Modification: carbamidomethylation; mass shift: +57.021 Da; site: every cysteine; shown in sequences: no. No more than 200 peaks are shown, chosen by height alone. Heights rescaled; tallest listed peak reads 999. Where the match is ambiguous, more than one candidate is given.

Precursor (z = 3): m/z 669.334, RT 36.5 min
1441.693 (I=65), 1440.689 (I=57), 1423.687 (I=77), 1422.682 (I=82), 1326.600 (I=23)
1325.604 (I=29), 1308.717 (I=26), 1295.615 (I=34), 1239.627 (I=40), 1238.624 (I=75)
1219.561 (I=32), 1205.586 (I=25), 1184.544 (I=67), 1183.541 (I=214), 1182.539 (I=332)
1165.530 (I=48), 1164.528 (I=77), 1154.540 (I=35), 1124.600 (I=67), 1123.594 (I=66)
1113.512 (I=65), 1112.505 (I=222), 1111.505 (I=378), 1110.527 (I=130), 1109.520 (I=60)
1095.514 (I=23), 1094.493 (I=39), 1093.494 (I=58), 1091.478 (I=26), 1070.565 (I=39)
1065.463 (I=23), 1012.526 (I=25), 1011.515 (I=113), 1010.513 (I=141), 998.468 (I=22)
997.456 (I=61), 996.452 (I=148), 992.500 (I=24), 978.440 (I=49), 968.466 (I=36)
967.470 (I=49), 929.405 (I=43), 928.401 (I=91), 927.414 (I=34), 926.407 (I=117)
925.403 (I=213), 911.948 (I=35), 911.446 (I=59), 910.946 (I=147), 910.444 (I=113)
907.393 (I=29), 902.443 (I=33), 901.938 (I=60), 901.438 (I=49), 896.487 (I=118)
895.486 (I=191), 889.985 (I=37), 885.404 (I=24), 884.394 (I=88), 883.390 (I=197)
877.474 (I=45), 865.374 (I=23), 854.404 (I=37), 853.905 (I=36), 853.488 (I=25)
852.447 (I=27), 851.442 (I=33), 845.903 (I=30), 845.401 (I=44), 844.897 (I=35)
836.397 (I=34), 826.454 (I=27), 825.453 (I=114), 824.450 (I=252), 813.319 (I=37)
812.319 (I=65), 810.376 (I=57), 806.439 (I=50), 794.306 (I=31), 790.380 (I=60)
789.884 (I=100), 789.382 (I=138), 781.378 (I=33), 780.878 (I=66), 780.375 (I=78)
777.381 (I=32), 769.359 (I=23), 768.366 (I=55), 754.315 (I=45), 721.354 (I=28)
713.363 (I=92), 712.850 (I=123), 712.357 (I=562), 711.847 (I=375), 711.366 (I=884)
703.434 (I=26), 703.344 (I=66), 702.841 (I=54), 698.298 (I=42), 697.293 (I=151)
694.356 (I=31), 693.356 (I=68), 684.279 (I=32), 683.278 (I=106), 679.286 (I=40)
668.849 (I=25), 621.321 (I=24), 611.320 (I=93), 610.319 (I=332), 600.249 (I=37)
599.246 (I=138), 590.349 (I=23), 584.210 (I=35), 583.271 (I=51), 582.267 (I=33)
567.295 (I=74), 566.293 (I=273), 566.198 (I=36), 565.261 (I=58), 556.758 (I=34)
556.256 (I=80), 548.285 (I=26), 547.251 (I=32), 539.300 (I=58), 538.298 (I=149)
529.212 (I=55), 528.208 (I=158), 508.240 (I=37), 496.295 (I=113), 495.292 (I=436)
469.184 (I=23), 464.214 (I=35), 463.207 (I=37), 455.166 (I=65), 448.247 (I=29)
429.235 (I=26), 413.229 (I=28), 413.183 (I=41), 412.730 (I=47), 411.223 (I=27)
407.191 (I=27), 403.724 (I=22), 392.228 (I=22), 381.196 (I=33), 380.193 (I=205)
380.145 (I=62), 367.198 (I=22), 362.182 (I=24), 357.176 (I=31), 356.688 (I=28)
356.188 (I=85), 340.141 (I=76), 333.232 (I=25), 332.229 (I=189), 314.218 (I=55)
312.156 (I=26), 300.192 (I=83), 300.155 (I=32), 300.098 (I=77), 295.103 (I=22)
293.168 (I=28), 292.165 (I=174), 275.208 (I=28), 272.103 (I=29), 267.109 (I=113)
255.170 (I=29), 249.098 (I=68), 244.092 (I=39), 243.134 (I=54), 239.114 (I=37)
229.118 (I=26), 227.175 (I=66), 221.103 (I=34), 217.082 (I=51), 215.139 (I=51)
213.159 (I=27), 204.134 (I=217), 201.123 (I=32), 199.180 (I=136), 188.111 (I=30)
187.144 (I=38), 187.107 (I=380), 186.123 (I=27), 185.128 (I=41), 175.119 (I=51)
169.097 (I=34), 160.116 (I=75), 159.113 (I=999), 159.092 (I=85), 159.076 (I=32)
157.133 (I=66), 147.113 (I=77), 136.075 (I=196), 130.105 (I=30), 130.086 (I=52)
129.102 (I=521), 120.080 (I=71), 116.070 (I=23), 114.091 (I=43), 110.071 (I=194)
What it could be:
1. SVIEHW[Oxidation]DLDALTDYKGK, highly likely
Modified residues: oxidation on W6
Chemical formula: C90H136N22O30
Intensity explained: 74%
Cleavages seen: 15 of 16
Neutral mass: 2004.980 Da
Stretches of unproven order: S1-V2
Explained peaks:
| m/z | ion |
|---|---|
| 159.113 | a2 |
| 711.366 | y6 |
| 129.102 | y1-H2O |
| 495.292 | y4 |
| 187.107 | b2 |
| 1111.505 | b9 |
| 711.847 | y12-H2O++ |
| 610.319 | y5 |
| 1182.539 | b10 |
| 566.293 | b5 |
| 824.450 | y7 |
| 1112.505 | b9 isotope |
| 204.134 | y2 |
| 1183.541 | b10 isotope |
| 380.193 | int IEH |
| 883.390 | b7 |
| 136.075 | immonium Y |
| 110.071 | immonium H |
| 895.486 | y8 |
| 332.229 | y3 |
| 292.165 | int YK |
| 538.298 | a5 |
| 910.946 | y15++ isotope |
| 1010.513 | y9 |
| 789.382 | y13++ |
| 896.487 | y8 isotope |
| 825.453 | y7 isotope |
| 910.444 | y15++ |
| 496.295 | y4 isotope |
| 1011.515 | y9 isotope |
| 267.109 | int EH |
| 789.884 | y13++ isotope |
| 611.320 | y5 isotope |
| 884.394 | b7 isotope |
| 356.188 | y6++ |
| 159.092 | immonium W |
| 300.192 | b3 |
| 1422.682 | y12-H2O |
| 556.256 | b9++ |
| 780.375 | y13-H2O++ |
| 147.113 | y1 |
| 1164.528 | b10-H2O |
| 1423.687 | y12-H2O isotope |
| 340.141 | int HW[Oxidation] |
| 1238.624 | y11 |
| 160.116 | a2 isotope |
| 567.295 | b5 isotope |
| 249.098 | int EH-H2O |
| 693.356 | y6-H2O |
| 1184.544 | b10 2nd isotope |
| 1124.600 | y10 isotope |
| 157.133 | int AL-CO |
| 780.878 | y13-H2O++ isotope |
| 1123.594 | y10 |
| 1113.512 | b9 2nd isotope |
| 1441.693 | y12 isotope |
| 455.166 | int HW[Oxidation]D |
| 380.145 | int TDY |
| 901.938 | b15++ |
| 790.380 | y13++ 2nd isotope |
| 911.446 | y15++ 2nd isotope |
| 1093.494 | b9-H2O |
| 539.300 | a5 isotope |
| 1440.689 | y12 |
| 768.366 | b6 |
| 314.218 | y3-H2O |
| 243.134 | int IE |
| 130.086 | y1-NH3 |
| 215.139 | int LT |
| 217.082 | int TD |
| 806.439 | y7-H2O |
| 901.438 | y15-H2O++ |
| 1165.530 | b10-H2O isotope |
| 412.730 | y7++ |
| 877.474 | y8-H2O |
| 845.401 | y14-H2O++ isotope |
| 185.128 | int AL |
| 1239.627 | y11 isotope |
| 1094.493 | b9-H2O isotope |
| 187.144 | int LT-CO |
| 508.240 | int TDYK |
| 239.114 | int EH-CO |
| 854.404 | y14++ isotope |
| 853.905 | y14++ |
| 1154.540 | a10 |
| 464.214 | int DYKG |
| 844.897 | y14-H2O++ |
| 911.948 | y15++ 3rd isotope |
| 584.210 | int EHW[Oxidation]D |
| 556.758 | b9++ isotope |
| 1295.615 | b11 |
| 169.097 | b2-H2O |
| 582.267 | int IEHW[Oxidation] |
| 781.378 | y13-H2O++ 2nd isotope |
| 902.443 | b15++ isotope |
| 381.196 | int IEH isotope |
| 201.123 | int DL-CO |
| 547.251 | b9-H2O++ |
| 300.155 | int LDA |
| 694.356 | y6-H2O isotope |
| 130.105 | y1-H2O isotope |
| 188.111 | b2 isotope |
| 845.903 | y14-H2O++ 2nd isotope |
| 448.247 | y8++ |
| 356.688 | y6++ isotope |
| 293.168 | int YK isotope |
| 413.229 | y7++ isotope |
| 186.123 | y2-H2O |
| 213.159 | int VI |
| 407.191 | int DYK |
| 826.454 | y7 2nd isotope |
| 411.223 | b4-H2O |
| 229.118 | int DL |
| 548.285 | b5-H2O |
| 429.235 | b4 |
| 333.232 | y3 isotope |
| 1012.526 | y9 2nd isotope |
| 885.404 | b7 2nd isotope |
| 992.500 | y9-H2O |
| 362.182 | int IEH-H2O |
| 469.184 | int EHW[Oxidation] |
| 403.724 | y7-H2O++ |

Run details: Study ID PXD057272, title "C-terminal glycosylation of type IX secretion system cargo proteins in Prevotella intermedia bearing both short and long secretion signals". The sample derives from Prevotella intermedia ATCC 25611 = DSM 20706. Sample conditions: strain: ATCC 25611; medium: brain-heart infusion and tryptic soy broth with hemin, vitamin K and cysteine; time: 24 h growth. For digestion, trypsin was used. Acquisition was done on Orbitrap Fusion Lumos.